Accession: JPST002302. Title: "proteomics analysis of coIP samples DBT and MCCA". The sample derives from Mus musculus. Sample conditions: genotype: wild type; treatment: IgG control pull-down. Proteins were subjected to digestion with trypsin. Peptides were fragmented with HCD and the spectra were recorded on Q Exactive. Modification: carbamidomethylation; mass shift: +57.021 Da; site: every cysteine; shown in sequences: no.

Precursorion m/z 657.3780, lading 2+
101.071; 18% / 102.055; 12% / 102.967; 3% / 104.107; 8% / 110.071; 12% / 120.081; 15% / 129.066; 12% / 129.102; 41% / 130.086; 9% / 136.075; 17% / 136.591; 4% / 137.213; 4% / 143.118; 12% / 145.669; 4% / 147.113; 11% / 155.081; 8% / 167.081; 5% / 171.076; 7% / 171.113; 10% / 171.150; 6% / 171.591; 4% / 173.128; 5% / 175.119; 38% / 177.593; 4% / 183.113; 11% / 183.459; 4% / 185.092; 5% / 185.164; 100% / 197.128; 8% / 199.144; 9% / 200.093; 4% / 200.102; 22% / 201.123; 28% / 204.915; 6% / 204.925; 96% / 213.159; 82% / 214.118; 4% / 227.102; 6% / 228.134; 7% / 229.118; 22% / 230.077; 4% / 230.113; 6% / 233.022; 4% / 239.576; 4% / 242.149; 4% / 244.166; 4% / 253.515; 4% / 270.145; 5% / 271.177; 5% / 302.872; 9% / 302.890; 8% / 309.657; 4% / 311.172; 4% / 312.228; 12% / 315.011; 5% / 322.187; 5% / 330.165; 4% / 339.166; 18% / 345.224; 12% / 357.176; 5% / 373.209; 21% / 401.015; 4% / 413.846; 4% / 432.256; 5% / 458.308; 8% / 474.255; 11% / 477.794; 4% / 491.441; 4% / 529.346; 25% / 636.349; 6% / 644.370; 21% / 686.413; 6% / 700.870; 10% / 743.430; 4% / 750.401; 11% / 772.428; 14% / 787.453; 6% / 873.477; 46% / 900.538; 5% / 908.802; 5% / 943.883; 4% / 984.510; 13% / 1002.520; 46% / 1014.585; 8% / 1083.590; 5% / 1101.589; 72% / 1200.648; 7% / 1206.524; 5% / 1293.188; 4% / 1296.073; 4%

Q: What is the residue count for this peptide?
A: It has 12 residues.

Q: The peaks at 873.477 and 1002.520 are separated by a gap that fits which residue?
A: A gap of 129.043 fits glutamate (E), residue mass 129.043.

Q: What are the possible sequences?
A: IVVETQDALGLR
Conf.: 99%
Alternatives: n/a

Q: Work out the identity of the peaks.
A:
- a2, 185.164
- b2, 213.159
- y10, 1101.589
- y8, 873.477
- y9, 1002.520
- y1, 175.119
- internal VE-28, 201.123
- y5, 529.346
- internal VE, 229.118
- y6, 644.370
- imm(Q), 101.071
- y7, 772.428
- y9-18, 984.510
- internal LG-28, 143.118
- b3, 312.228
- imm(E), 102.055
- y3, 345.224
- internal LG, 171.113
- internal VV, 199.144
- y4, 458.308
- y11, 1200.648
- internal TQ, 230.113
- internal VV-28, 171.150
- y2-17, 271.177
- internal DALG, 357.176
- internal VET, 330.165
- internal ALG, 242.149

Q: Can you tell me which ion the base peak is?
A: m/z 185.164: a2, the first 2 residues (IV), charge 1+, minus CO.

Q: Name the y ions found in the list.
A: y1, y3, y4, y5, y6, y7, y8, y9, y10 and y11.

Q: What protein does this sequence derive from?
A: Cadherin-5 (Cdh5, P55284), residues 223 to 234.

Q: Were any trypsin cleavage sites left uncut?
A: Zero missed sites.